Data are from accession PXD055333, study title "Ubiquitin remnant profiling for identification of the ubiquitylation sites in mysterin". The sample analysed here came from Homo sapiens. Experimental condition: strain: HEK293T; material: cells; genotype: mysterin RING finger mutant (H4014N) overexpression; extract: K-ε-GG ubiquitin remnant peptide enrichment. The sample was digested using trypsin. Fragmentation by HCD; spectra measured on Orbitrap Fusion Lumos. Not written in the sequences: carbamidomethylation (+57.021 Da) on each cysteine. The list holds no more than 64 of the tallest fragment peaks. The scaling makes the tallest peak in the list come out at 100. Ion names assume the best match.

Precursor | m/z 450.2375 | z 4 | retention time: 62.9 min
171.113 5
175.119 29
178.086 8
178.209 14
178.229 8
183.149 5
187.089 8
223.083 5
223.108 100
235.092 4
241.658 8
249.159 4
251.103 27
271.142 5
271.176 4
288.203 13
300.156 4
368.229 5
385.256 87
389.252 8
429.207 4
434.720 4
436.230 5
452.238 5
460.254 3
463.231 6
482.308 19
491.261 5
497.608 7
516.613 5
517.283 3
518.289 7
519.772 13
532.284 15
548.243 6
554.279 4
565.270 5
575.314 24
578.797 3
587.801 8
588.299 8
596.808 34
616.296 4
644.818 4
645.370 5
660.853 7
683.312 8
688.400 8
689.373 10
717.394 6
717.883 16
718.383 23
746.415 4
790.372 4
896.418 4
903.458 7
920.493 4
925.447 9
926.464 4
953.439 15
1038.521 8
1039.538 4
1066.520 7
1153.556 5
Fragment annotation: 175.119 -> y1 | 288.203 -> y2 | 385.256 -> y3 | 482.308 -> y4 | 241.658 -> y4 2+ | 645.370 -> y5 | 532.284 -> y8 2+ | 596.808 -> y9 2+ | 717.883 -> y10 2+ | 516.613 -> y11 3+ | 251.103 -> b2 | 519.772 -> b7 2+ | 1153.556 -> b8 | 271.176 -> y2-NH3 | 368.229 -> y3-NH3 | 587.801 -> y9-H2O 2+ | 588.299 -> y9-NH3 2+ | 223.108 -> a2 | 548.243 -> internal EFRD | 718.383 -> y10 2+ iso1
Hits:
- SYLK[+114.0429]EFRDYPPLR	0.99
Modified residues: a diglycine remnant of ubiquitin on K4 | Molecular formula: C83H124N22O23 | Explained intensity: 61% | Protein match: Very-long-chain enoyl-CoA reductase (TECR, Q9NZ01) | Residues: 288-300 | Protein's organism: Homo sapiens | Precursor neutral mass: 1796.921 Da | Stretches of unproven order: S1-Y2, F6-R7